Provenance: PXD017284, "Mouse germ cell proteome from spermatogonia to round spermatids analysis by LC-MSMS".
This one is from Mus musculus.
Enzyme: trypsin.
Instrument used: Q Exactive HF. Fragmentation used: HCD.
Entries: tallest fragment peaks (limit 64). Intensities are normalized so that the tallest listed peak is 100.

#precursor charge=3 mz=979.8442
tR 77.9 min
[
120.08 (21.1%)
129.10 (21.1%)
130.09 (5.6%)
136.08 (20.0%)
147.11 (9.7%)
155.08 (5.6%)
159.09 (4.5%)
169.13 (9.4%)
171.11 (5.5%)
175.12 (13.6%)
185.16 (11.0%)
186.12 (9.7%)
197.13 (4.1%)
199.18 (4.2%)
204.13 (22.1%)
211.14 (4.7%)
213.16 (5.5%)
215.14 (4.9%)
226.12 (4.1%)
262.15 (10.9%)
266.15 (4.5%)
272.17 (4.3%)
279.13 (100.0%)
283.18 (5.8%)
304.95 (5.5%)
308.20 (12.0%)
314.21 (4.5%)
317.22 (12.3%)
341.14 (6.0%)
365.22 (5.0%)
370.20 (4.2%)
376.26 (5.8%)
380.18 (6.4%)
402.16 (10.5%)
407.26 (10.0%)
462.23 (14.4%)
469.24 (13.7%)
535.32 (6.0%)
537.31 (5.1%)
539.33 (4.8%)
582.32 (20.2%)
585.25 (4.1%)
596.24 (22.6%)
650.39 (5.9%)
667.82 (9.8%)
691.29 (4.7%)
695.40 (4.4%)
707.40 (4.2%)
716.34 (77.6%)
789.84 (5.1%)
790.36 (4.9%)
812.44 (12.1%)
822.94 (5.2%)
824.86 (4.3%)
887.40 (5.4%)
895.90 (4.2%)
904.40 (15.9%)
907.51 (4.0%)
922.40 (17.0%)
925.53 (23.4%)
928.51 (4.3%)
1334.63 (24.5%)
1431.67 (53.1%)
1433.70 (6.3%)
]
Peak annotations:
immonium Y 136.08
PG internal 155.08
PV-CO internal 169.13
y(1) 175.12
a(2) 185.16
PV internal 197.13
LP internal 211.14
b(2) 213.16
IT internal 215.14
y(2) 262.15
LPP internal 308.20
b(3) 314.21
LPPG internal 365.22
QQL internal 370.20
y(4) 462.23
PVSAN internal 469.24
PVSANL internal 582.32
y(12) 2+ 667.82
y(6) 691.29
y(13) 2+ 716.34
y(7) 790.36
b(7) 812.44
y(8)-NH3 887.40
y(8) 904.40
b(8)-H2O 907.51
b(8) 925.53
y(12) 1334.63
y(13) 1431.67
Likeliest peptide: VITLEQQLPVSANLPPGYLNVNDAESR 90%
Chemical formula: C129H209N35O43
Theoretical neutral mass: 2936.5244 Da
Error: -4.6 ppm
Protein match: Dedicator of cytokinesis protein 11 (Dock11, A2AF47)
Residues: 768-794
Species: Mus musculus
Neutral mass: 2936.511 Da
Order not shown by the fragments: V1-I2, L4-Q7, P9-L14, P16-L19, N22-D23, A24-E25